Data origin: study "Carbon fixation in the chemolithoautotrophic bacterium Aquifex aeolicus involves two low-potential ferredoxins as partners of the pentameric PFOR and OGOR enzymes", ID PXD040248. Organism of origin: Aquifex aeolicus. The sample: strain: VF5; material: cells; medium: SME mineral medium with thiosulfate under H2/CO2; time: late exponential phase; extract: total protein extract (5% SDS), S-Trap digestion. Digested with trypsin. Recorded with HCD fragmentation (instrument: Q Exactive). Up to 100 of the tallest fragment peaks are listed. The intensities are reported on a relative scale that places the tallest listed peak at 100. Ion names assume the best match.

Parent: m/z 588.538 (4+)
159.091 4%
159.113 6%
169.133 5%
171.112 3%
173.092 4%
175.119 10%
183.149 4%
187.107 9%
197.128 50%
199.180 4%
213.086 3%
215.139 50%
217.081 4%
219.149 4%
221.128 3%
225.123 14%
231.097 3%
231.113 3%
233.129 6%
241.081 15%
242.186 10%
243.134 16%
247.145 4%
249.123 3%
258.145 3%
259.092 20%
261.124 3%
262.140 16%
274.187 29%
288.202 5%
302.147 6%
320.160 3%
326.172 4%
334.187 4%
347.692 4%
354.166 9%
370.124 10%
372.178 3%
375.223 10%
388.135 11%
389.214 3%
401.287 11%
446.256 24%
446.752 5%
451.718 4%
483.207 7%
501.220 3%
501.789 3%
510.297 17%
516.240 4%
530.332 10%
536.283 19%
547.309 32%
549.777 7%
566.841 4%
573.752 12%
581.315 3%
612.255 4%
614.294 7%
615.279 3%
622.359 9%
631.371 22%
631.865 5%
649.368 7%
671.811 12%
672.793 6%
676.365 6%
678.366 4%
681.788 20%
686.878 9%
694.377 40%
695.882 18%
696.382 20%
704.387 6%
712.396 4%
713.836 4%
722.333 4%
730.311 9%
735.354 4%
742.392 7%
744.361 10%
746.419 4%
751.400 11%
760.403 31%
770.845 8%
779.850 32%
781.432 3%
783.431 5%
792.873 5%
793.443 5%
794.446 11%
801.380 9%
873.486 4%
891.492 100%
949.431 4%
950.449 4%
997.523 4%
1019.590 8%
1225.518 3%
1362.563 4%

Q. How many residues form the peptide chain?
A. Peptide length = 21 residues.

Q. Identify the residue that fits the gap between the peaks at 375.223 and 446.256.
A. Spacing 71.033 -> alanine (A), residue mass 71.037.

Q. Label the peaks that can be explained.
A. Imm-W at 159.091, a2 at 169.133, b2 at 197.128, y2 at 262.140, int FTA-H2O at 302.147, int FTA at 320.160, b3 at 334.187, y6++ at 347.692, y3 at 375.223, y4 at 446.256, y5 at 547.309, b10++ at 549.777, b11++ at 614.294, b12++ at 671.811, y6-H2O at 676.365, y6 at 694.377, b13++ at 722.333, b14-H2O++ at 770.845, b14++ at 779.850, b8 at 783.431, y7 at 793.443

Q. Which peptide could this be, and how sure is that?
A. VPHGAIHAWEEDTDVFTAIDK
Assignment confidence: confident, 99%
Other contenders: nothing close

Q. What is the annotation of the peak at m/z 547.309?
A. It is y5 at m/z 547.309: the last 5 residues (TAIDK), charge 1+.

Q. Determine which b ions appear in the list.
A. b2, b3, b8, b10, b11, b12, b13 and b14.

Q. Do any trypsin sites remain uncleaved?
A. The peptide contains none.

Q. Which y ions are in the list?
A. y2, y3, y4, y5, y6 and y7.